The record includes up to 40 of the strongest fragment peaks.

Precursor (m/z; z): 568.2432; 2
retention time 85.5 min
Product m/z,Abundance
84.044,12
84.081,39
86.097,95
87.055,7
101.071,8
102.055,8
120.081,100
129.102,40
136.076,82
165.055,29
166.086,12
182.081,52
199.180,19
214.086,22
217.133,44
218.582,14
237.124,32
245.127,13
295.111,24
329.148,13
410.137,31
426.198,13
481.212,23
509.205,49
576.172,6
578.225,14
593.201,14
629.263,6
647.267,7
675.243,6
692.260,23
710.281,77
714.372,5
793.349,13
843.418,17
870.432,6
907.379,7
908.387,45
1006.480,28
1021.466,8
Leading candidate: FM(ox)DVSNPFY [confident, 99%]
Chemical formula: C53H70N10O16S; Share of listed intensity explained: 53%; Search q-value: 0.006; From protein: Protein polybromo-1 (PBRM1, Q86U86); Location: 379-387; Observed mass: 1134.472 Da; Residues whose order the peaks leave open: F1-M2, S5-N6
Peak labels:
* 182.081 = y1
* 329.148 = y2
* 426.198 = y3
* 295.111 = b2
* 410.137 = b3
* 509.205 = b4
* 710.281 = b6
* 578.225 = b5-H2O
* 692.260 = b6-H2O
* 481.212 = a4
* 217.133 = int. PF-CO
* 245.127 = int. PF
* 87.055 = N immonium
* 120.081 = F immonium
* 136.076 = Y immonium

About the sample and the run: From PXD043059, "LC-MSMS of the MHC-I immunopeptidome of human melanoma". Taxonomy: Homo sapiens. Sample details: extract: MHC class I immunoprecipitated peptides. No protease was used to prepare these peptides. Acquisition was done on orbitrap.